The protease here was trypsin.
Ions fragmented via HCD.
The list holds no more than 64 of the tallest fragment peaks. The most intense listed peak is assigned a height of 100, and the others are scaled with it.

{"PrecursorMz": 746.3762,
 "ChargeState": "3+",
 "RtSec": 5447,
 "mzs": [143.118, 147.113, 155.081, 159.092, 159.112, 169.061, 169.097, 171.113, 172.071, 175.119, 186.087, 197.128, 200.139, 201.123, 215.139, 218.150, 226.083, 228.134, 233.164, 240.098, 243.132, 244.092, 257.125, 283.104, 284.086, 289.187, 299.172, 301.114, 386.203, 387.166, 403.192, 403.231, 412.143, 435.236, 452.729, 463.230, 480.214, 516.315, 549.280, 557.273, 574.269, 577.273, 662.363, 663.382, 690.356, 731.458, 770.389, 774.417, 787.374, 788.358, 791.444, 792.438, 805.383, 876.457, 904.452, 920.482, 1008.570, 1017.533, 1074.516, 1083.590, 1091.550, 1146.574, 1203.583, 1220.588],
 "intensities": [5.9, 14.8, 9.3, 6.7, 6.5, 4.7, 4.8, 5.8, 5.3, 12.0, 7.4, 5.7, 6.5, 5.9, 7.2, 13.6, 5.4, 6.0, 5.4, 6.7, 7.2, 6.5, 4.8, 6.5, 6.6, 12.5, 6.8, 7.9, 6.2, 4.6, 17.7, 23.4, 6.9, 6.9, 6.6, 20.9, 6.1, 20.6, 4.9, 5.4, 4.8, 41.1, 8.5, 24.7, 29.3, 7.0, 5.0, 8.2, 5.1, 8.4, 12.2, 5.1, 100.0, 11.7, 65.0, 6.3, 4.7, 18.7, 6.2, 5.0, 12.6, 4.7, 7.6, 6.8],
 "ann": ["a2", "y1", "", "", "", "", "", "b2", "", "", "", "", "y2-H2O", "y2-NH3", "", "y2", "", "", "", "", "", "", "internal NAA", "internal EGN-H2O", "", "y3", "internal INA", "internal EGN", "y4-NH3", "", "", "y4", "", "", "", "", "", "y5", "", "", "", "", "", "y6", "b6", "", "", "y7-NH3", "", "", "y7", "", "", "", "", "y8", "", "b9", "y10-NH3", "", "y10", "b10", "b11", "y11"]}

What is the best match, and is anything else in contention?
- LGEYNIEVVEGNEQFINAAK (confidence 0.99)

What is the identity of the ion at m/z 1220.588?
m/z 1220.588 corresponds to y11, i.e. the last 11 residues (EGNEQFINAAK), charge 1+.